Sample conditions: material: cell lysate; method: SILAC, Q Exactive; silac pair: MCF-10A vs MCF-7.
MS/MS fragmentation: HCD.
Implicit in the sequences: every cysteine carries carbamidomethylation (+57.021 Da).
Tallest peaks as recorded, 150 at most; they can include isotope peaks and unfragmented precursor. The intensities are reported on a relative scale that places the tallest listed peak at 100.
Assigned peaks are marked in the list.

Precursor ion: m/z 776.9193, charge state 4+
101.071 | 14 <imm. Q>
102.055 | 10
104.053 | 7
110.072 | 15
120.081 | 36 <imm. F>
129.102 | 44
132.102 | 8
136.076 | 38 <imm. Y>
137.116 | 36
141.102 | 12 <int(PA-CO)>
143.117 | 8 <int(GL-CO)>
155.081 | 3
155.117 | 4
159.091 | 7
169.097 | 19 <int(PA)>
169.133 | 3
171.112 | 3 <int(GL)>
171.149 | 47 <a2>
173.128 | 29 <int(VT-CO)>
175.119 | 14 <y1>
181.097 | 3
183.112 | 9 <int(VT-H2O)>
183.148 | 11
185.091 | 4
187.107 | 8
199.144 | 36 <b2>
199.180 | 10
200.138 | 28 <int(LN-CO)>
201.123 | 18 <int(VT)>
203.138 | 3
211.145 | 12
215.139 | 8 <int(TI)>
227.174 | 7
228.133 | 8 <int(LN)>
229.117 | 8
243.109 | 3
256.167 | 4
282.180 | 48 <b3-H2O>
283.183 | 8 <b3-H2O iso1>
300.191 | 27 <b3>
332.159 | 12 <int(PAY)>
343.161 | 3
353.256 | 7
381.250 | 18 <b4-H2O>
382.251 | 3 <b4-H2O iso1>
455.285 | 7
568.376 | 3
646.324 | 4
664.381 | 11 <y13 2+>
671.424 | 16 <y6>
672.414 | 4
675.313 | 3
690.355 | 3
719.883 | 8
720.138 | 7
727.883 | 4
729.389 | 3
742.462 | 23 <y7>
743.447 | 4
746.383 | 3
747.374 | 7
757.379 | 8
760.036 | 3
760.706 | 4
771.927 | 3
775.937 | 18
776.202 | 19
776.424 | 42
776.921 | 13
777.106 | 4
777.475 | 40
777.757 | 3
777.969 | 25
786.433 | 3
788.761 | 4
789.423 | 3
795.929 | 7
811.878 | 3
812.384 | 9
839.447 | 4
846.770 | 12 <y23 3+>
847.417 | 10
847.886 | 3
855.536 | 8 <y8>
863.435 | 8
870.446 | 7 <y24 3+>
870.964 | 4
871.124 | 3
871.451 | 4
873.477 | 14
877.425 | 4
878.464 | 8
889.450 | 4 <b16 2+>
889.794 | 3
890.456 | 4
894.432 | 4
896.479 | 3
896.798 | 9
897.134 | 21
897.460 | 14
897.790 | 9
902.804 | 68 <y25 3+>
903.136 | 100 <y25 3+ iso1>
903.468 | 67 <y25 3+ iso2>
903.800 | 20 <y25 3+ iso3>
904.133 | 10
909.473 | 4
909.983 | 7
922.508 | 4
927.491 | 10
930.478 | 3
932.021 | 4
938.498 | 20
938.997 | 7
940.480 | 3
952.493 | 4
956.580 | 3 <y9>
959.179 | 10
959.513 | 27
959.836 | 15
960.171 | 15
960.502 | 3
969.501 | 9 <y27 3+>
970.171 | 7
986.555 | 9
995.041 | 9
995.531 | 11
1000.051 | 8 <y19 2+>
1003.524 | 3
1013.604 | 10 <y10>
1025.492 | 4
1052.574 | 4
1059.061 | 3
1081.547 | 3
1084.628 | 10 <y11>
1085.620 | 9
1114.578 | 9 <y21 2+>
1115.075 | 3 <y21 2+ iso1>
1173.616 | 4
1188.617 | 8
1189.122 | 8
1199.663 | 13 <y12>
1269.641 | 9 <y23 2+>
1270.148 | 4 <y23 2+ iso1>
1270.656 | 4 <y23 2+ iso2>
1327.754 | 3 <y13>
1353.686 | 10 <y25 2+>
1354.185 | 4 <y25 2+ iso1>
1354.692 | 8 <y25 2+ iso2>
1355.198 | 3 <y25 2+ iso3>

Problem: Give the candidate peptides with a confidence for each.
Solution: VVTVPAYFNDSQRQATKDAGTIAGLNVLR - very high, 99%

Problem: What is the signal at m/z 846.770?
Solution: m/z 846.770 is labelled y23 3+, which refers to the last 23 residues (YFNDSQRQATKDAGTIAGLNVLR), charge 3+.

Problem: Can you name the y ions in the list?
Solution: y1, y6, y7, y8, y9, y10, y11, y12, y13, y19, y21, y23, y24, y25 and y27.

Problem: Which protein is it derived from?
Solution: Heat shock cognate 71 kDa protein (HSPA8, P11142), residues 143 to 171.

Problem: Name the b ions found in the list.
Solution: b2, b3 and b16.